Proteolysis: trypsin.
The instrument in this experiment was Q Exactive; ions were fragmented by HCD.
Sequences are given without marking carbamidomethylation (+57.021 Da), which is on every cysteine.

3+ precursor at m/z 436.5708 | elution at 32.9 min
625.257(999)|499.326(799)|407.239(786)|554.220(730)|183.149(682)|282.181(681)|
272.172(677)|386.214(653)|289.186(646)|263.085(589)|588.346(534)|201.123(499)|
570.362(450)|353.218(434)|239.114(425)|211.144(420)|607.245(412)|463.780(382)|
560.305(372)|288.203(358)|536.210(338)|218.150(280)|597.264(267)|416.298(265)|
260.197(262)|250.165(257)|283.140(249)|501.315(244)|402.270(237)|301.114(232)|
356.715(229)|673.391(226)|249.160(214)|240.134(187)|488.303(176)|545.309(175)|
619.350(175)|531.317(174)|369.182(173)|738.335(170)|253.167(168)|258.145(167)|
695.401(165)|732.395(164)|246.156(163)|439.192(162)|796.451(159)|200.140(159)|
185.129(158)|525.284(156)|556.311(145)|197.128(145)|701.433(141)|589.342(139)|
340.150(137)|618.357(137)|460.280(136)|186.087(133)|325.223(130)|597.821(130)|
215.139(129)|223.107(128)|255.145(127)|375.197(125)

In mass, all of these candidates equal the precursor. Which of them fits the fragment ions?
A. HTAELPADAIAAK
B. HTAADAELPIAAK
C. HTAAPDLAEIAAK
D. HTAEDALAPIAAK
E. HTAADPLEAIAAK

D - HTAEDALAPIAAK. Ion types: b and y; matched: 6 for A, 6 for B, 5 for C, 11 for D and 4 for E.

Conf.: firm, 99%
Peak assignments:
m/z 218.15: y2
m/z 289.19: y3
m/z 402.27: y4
m/z 499.33: y5
m/z 250.17: y5++
m/z 570.36: y6
m/z 239.11: b2
m/z 439.19: b4
m/z 554.22: b5
m/z 625.26: b6
m/z 738.34: b7
m/z 200.14: y2-H2O
m/z 201.12: y2-NH3
m/z 536.21: b5-H2O
m/z 607.25: b6-H2O
m/z 597.26: a6
m/z 282.18: LAP internal
m/z 353.22: ALAP internal